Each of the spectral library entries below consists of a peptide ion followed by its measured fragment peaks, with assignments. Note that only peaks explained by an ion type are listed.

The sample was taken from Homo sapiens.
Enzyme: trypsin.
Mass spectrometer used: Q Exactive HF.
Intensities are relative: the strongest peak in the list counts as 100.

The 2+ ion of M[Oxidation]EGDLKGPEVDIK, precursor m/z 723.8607
129.102(100%) [y1-H2O]
130.086(35%) [y1-NH3]
147.113(83%) [y1]
155.082(7%) [internal-GP]
213.088(8%) [b2-CH4SO]
242.187(13%) [y2-H2O]
249.091(17%) [a2]
259.074(9%) [b2-H2O]
260.197(68%) [y2]
277.086(18%) [b2]
375.225(15%) [y3]
385.135(12%) [b4-CH4SO]
449.134(34%) [b4]
474.292(7%) [y4]
498.220(15%) [b5-CH4SO]
585.824(8%) [y11 2+]
594.263(13%) [b11 2+]
626.312(16%) [b6-CH4SO]
691.862(39%) [prec-CH4SO 2+]
700.391(14%) [y6]
715.356(15%) [prec-NH3 2+]
739.403(17%) [y7-H2O]
757.412(64%) [y7]
885.508(27%) [y8]
998.594(20%) [y9]
1123.530(21%) [b11-CH4SO]
1170.640(17%) [y11]
1187.525(37%) [b11]
1300.626(7%) [b12]
Probability correct: 0.99